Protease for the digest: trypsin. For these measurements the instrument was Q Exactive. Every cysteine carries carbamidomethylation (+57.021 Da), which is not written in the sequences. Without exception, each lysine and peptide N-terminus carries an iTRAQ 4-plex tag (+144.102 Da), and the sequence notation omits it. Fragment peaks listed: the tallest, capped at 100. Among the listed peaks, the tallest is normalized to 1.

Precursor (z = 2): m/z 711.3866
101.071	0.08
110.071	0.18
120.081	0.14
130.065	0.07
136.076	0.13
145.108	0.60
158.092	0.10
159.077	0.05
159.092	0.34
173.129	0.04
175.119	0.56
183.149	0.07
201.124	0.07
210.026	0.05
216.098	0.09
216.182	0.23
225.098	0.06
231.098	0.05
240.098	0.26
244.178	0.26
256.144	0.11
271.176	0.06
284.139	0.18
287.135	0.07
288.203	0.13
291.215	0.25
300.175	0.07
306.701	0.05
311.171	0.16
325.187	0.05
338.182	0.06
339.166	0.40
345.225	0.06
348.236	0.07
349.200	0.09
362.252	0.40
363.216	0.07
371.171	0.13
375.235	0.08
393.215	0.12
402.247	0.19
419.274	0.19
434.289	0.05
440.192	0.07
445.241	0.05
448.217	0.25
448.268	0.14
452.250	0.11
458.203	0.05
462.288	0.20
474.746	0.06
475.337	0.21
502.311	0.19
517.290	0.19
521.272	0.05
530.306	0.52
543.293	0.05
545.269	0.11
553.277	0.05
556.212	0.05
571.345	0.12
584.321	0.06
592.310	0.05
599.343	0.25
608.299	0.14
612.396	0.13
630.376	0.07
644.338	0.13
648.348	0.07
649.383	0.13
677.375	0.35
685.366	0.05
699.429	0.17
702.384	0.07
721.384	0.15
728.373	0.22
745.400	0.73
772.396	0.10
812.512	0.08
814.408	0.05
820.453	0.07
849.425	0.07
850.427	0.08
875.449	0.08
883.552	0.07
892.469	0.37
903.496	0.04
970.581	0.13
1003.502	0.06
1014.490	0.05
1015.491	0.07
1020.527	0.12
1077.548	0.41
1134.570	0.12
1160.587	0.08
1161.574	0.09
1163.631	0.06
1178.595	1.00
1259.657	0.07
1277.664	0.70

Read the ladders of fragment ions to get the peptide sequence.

At charge 2+, a precursor m/z of 711.3866 gives a neutral mass of 1420.759 Da.

y ladder, read from the C-terminal end, beginning with water plus a proton (19.018):
y1 175.119: +156.101 = R
y2 288.203: +113.084 = L/I
y3 375.235: +87.032 = S
y5 648.348: +273.113 = a gap consistent with C(+57.02) + L/I, or S + W
y6 745.400: +97.052 = P
y7 892.469: +147.069 = F
y8 1020.527: +128.058 = Q
y9 1077.548: +57.021 = G
y10 1178.595: +101.047 = T
Spacing between the final y ion and MH+: 243.17 = V with the terminal +144.10

For the b series, read from the N-terminus and start from a proton (1.007):
b1 244.178: +243.171 = V with the terminal +144.10
b2 345.225: +101.047 = T
b3 402.247: +57.022 = G
b4 530.306: +128.059 = Q
b5 677.375: +147.069 = F
b? 1134.570: +457.195 = a gap, not read here
From the last b ion up to MH+ less water: 269.19 = a gap consistent with L/I + R

Combined: VTGQFP<273.113>SLR. These steps give only the mass of each gap. Each L may be isoleucine.

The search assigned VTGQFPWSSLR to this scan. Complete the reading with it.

273.113 Da is WS, whose residues add up to 273.111.
The whole peptide comes to 1420.758 Da, against 1420.759 measured.

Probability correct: 99%
Marked peaks: 101.071 (imm(Q)); 120.081 (imm(F)); 145.108 (intact tag); 158.092 (y1-NH3); 159.077 (internal TG); 159.092 (imm(W)); 173.129 (internal SL-CO); 175.119 (y1); 201.124 (internal SL); 216.182 (a1); 244.178 (b1); 256.144 (internal PW-CO); 271.176 (y2-NH3); 284.139 (internal PW); 287.135 (internal TGQ); 288.203 (y2); 345.225 (b2); 371.171 (internal PWS); 375.235 (y3); 402.247 (b3); 445.241 (y4-NH3); 458.203 (internal PWSS); 502.311 (a4); 530.306 (b4); 648.348 (y5); 649.383 (a5); 677.375 (b5); 702.384 (prec-H2O++); 728.373 (y6-NH3); 745.400 (y6); 875.449 (y7-NH3); 892.469 (y7); 1003.502 (y8-NH3); 1020.527 (y8); 1077.548 (y9); 1134.570 (b9); 1160.587 (y10-H2O); 1161.574 (y10-NH3); 1178.595 (y10)